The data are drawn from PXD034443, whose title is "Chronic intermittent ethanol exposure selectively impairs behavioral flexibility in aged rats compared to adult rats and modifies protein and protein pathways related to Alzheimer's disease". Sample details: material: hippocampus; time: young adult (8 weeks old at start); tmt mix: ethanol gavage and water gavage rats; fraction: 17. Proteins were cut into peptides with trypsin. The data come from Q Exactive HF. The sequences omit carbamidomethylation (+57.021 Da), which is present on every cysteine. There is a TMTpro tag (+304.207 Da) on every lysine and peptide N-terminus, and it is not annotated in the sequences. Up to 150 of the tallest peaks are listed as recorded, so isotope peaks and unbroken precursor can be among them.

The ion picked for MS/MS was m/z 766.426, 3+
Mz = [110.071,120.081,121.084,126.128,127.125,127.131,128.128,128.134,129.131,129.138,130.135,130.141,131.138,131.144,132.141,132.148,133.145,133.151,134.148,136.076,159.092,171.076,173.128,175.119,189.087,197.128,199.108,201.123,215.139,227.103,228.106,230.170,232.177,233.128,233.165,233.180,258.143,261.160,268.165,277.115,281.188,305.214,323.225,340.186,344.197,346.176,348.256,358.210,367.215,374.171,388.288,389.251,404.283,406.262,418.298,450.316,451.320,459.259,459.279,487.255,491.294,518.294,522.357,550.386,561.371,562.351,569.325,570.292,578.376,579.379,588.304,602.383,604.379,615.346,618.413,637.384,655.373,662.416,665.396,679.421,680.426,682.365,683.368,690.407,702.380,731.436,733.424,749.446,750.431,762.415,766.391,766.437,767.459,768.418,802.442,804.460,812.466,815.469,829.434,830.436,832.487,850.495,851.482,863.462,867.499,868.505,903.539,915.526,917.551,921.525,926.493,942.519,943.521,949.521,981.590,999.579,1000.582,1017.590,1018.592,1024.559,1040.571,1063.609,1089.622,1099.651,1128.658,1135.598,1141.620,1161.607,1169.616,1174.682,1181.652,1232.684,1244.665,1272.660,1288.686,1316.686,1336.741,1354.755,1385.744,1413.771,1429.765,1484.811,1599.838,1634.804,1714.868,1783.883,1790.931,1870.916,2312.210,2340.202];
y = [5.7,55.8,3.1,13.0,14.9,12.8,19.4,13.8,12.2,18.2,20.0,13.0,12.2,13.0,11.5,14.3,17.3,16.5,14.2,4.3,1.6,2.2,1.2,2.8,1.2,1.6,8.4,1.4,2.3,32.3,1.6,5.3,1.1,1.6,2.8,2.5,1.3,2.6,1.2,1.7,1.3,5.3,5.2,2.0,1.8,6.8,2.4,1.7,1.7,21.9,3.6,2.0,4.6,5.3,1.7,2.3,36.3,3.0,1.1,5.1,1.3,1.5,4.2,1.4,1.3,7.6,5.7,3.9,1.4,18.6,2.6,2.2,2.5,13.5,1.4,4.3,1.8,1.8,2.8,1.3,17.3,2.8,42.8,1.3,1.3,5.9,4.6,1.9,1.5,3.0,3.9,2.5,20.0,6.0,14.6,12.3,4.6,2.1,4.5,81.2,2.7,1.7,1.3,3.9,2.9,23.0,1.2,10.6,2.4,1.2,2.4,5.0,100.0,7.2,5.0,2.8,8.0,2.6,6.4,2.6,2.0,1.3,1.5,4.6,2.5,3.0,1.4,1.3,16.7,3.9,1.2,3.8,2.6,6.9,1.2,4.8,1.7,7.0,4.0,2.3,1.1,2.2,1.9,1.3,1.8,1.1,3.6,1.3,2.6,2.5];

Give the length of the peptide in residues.
Residue count: 14.

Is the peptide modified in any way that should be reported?
Nope.

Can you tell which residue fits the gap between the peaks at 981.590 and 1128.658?
The residue mass of phenylalanine (F) is 147.068, which matches the gap of 147.068.

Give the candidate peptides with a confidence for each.
  TYNFLPEFLTSTQK 0.99

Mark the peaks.
mz,ion
120.081,Imm-F
121.084,Imm-F M+1
126.128,reporter ion
127.125,reporter ion
127.131,reporter ion
128.128,reporter ion
128.134,reporter ion
129.131,reporter ion
129.138,reporter ion
130.135,reporter ion
130.141,reporter ion
131.138,reporter ion
131.144,reporter ion
132.141,reporter ion
132.148,reporter ion
133.145,reporter ion
133.151,reporter ion
134.148,reporter ion
136.076,Imm-Y
171.076,internal-TS-H2O
189.087,internal-TS
197.128,internal-LT-H2O
199.108,internal-PE-CO
215.139,internal-LT
227.103,internal-PE
228.106,internal-PE M+1
233.165,internal-FL-CO
261.160,internal-FL
305.214,intact tag
340.186,internal-LPE
358.210,internal-FLP
374.171,internal-PEF
406.262,b1
451.320,y1
487.255,internal-FLPE
491.294,y6++
561.371,y2-H2O
562.351,y2-NH3
569.325,b2
579.379,y2
588.304,internal-PEFLT
655.373,a3
662.416,y3-H2O
680.426,y3
683.368,b3
749.446,y4-H2O
750.431,y4-NH3
802.442,a4
830.436,b4
850.495,y5-H2O
851.482,y5-NH3
868.505,y5
915.526,a5
926.493,b5-NH3
943.521,b5
981.590,y6
1040.571,b6
1128.658,y7
1141.620,a7
1169.616,b7
1288.686,a8
1316.686,b8
1336.741,y9-H2O
1354.755,y9
1429.765,b9
1599.838,b11-H2O
Likely co-fragmented peptide: VPTMALTVGVGTVMDAK/3 at m/z 766.77, with y2 522.357, b3 602.383, y3 637.384, b4 733.424, b5 804.460, y5 867.499, b6 917.551, b7 1018.592, b9 1174.682, y9 1181.652